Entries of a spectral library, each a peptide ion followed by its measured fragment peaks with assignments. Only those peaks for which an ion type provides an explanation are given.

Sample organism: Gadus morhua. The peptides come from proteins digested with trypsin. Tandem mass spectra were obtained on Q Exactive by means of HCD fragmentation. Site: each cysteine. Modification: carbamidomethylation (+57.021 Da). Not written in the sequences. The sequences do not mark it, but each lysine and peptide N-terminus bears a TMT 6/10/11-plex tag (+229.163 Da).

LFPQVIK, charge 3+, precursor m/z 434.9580
120.081 6 Imm-F
226.119 9 PQ internal
230.171 18 whole tag
315.259 10 a(1)
343.255 36 b(1)
359.249 1 y(1)-NH3
376.276 61 y(1)
462.328 11 a(2)
489.360 57 y(2)
490.323 100 b(2)
587.376 3 b(3)
588.429 20 y(3)
687.440 9 a(4)
699.461 4 y(4)-NH3
715.435 25 b(4)
716.486 1 y(4)
786.508 2 a(5)
814.505 2 b(5)
Confidence: confident, 99%

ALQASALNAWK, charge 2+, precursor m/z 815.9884
159.092 4 Imm-W
230.171 100 whole tag
273.213 10 a(1)
301.208 28 b(1)
376.276 43 y(1)
386.297 7 a(2)
414.292 23 b(2)
514.355 6 a(3)
542.351 27 b(3)
562.356 21 y(2)
585.393 3 a(4)
613.388 16 b(4)
633.393 11 y(3)
672.424 4 a(5)
700.421 14 b(5)
743.463 3 a(6)
747.436 16 y(4)
753.446 4 b(6)-H2O
771.458 16 b(6)
806.984 3 precursor-H2O^2
807.477 9 precursor-NH3^2
860.520 10 y(5)
884.542 14 b(7)
931.557 7 y(6)
998.584 15 b(8)
1018.591 13 y(7)
1069.622 12 b(9)
1089.627 12 y(8)
1217.688 7 y(9)
1330.771 6 y(10)
Confidence: confident, 99%

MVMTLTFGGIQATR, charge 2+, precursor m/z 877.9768
112.087 3 Imm-R-NH3
120.081 11 Imm-F
158.093 8 y(1)-NH3
175.119 32 y(1)
228.134 3 GGI internal
230.170 100 whole tag
259.140 9 y(2)-NH3
276.166 6 y(2)
299.171 3 GIQ internal
330.177 5 y(3)-NH3
333.216 41 a(1)
347.205 8 y(3)
361.211 97 b(1)
432.284 19 a(2)
458.238 4 y(4)-NH3
460.279 61 b(2)
475.263 4 y(4)
563.325 5 a(3)
591.320 38 b(3)
645.368 6 y(6)
648.343 6 y(12)^2
664.372 4 a(4)
674.357 6 b(4)-H2O
685.363 3 y(7)-NH3
692.367 36 b(4)
702.389 16 y(7)
777.456 4 a(5)
787.441 8 b(5)-H2O
805.452 21 b(5)
849.458 15 y(8)
868.972 5 precursor-H2O^2
869.476 6 precursor-H2O^2+i
888.489 11 b(6)-H2O
906.499 22 b(6)
950.505 29 y(9)
1035.558 5 b(7)-H2O
1053.568 4 b(7)
1063.589 21 y(10)
1110.588 5 b(8)
1111.593 5 b(8)+i
1164.636 27 y(11)
1167.609 20 b(9)
1280.695 7 b(10)
1295.677 45 y(12)
1394.744 35 y(13)
1408.749 4 b(11)
Confidence: confident, 99%